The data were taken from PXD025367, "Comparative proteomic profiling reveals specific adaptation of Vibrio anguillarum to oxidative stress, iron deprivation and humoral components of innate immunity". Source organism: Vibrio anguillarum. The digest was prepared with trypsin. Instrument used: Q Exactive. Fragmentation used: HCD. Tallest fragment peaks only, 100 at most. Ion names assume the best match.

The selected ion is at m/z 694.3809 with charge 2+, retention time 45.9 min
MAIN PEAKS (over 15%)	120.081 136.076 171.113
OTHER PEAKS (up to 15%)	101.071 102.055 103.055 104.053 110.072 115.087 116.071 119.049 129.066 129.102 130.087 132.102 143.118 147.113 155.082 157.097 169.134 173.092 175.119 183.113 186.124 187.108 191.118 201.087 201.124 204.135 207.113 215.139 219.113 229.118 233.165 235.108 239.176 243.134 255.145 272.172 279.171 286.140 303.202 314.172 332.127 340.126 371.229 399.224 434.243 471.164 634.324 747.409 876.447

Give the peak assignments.
102.055 (E immonium); 104.053 (M immonium); 129.102 (y1-H2O); 130.087 (y1-NH3); 143.118 (a2); 147.113 (y1); 171.113 (b2); 186.124 (y2-H2O); 187.108 (y2-NH3); 204.135 (y2); 286.140 (internal-GID); 303.202 (y3); 314.172 (internal-ELA); 332.127 (internal-AEM); 371.229 (a4); 399.224 (b4); 434.243 (y4); 634.324 (y6); 747.409 (y7); 876.447 (y8)

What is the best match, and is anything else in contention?
IGIDIELAEMVGK (prob. 0.99)

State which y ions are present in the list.
y1, y2, y3, y4, y6, y7 and y8.

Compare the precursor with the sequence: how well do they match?
Compared with the calculated m/z (694.3787), the error amounts to +3.2 ppm.